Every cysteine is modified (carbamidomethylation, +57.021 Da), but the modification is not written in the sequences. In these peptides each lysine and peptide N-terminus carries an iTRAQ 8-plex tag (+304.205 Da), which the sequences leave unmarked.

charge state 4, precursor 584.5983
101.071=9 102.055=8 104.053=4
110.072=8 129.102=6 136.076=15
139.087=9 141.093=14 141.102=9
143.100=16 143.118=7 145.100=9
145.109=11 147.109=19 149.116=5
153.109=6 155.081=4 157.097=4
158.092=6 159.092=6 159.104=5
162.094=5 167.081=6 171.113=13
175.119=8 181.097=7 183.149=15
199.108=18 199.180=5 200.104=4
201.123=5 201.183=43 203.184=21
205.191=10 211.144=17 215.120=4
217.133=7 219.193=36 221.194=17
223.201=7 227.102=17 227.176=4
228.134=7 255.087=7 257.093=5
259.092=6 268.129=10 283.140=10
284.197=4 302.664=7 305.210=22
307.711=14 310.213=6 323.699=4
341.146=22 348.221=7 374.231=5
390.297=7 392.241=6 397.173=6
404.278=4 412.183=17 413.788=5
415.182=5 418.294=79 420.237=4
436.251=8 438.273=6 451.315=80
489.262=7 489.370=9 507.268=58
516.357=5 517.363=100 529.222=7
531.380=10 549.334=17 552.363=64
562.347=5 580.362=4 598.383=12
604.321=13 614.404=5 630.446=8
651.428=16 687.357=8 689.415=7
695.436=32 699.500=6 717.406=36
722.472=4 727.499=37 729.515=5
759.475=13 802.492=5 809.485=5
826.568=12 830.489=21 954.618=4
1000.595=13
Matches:
1. LVPLVQATFPENAVTK: 0.99
Molecular formula: C94[13C]14H179N25[15N]2O29; Calculated monoisotopic mass: 2334.3772 Da; Precursor error: -5.6 ppm; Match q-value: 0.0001; Protein: Ankyrin-1 (ANK1, P16157); Position in protein: 1087-1102; Measured neutral mass: 2334.364 Da; Residues the ladder does not order: P3-L4, A7-N12
Peak annotations:
101.071: imm Q
102.055: imm E
305.210: cleaved tag
310.213: internal VPL
341.146: internal PEN
390.297: a1
412.183: internal PENA
418.294: b1
451.315: y1
489.370: a2
517.363: b2
552.363: y2
651.428: y3
699.500: a4
722.472: y4
727.499: b4
826.568: b5
954.618: b6

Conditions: The analysed material came from Homo sapiens. Sample conditions: material: uterosacral ligament connective tissue. The proteins were cleaved with trypsin. MS instrument: Q Exactive.